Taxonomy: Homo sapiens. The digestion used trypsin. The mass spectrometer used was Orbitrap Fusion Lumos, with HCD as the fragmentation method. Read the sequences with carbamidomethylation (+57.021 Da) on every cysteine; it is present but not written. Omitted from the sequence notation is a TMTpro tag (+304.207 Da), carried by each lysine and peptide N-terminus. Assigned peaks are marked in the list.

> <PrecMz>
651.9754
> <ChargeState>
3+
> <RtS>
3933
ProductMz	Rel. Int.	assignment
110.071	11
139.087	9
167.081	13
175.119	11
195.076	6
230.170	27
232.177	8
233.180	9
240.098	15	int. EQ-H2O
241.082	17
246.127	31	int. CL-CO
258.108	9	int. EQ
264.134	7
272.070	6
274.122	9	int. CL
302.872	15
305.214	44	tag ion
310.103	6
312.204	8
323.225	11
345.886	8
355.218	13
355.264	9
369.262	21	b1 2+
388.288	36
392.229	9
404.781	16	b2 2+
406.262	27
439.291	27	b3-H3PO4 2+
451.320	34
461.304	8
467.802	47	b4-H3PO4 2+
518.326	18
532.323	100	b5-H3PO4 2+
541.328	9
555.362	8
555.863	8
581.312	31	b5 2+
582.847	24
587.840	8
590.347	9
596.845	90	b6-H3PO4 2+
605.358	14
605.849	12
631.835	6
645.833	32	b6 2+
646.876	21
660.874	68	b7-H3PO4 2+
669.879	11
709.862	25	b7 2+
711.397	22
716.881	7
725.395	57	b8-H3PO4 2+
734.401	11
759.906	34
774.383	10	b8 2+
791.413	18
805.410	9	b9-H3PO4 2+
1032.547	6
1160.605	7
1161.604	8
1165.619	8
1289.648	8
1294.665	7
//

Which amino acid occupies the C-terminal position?
D (aspartate).

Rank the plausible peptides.
KAS[Phospho]GEEQECLD
Chance of being right: 99%

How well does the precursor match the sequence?
The theoretical m/z is 651.9755, which gives an error of -0.2 ppm.